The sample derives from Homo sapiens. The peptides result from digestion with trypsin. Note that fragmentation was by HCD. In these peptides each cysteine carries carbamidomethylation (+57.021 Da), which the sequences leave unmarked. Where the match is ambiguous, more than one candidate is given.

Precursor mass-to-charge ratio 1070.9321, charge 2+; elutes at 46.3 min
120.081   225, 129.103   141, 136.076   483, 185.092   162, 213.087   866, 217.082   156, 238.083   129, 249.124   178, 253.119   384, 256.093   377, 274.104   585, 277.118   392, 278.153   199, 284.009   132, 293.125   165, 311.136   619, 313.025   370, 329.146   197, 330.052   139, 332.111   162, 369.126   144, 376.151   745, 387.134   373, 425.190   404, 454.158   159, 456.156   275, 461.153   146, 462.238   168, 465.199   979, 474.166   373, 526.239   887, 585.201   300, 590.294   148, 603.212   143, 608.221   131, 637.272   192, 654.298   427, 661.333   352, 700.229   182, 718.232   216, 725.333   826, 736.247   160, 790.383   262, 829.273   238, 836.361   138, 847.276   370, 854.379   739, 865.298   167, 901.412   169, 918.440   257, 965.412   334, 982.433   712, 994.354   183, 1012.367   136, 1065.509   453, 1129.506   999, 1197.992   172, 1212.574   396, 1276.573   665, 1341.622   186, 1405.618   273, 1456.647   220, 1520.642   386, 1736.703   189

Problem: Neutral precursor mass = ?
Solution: The m/z less the proton mass (1.00728), all multiplied by 2, is 2139.850 Da.

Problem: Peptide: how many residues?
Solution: Its length is 18 residues.

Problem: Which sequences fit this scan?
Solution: EGSMSEDEFFQEAQTM(+15.99)MK
Assignment confidence: fairly confident, 85%
Competing matches: EGSMSEDEFFQEAQTMM(+15.99)K - doubtful, 10%
These differ only in where the modification sits.

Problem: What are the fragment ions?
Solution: 120.081: immonium F; 129.103: y1-H2O; 217.082: internal SE; 249.124: internal EF-CO; 256.093: b3-H2O; 274.104: b3; 277.118: internal EF; 278.153: y2; 311.136: internal QEA-H2O; 329.146: internal QEA; 332.111: internal SED; 387.134: b4-H2O; 425.190: y3; 461.153: internal SEDE; 462.238: y4-CH4SO; 474.166: b5-H2O; 526.239: y4; 603.212: b6-H2O; 637.272: y5-NH3; 654.298: y5; 661.333: y6-CH4SO; 718.232: b7-H2O; 725.333: y6; 736.247: b7; 790.383: y7-CH4SO; 836.361: y7-H2O; 847.276: b8-H2O; 854.379: y7; 865.298: b8; 918.440: y8-CH4SO; 965.412: y8-NH3; 982.433: y8; 994.354: b9-H2O; 1012.367: b9; 1065.509: y9-CH4SO; 1129.506: y9; 1212.574: y10-CH4SO; 1276.573: y10; 1341.622: y11-CH4SO; 1405.618: y11; 1456.647: y12-CH4SO; 1520.642: y12; 1736.703: y14

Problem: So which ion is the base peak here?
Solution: The peak at m/z 1129.506 is assigned to y9, which represents the last 9 residues (FQEAQTMMK), charge 1+.

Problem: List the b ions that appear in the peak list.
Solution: b3, b7, b8 and b9.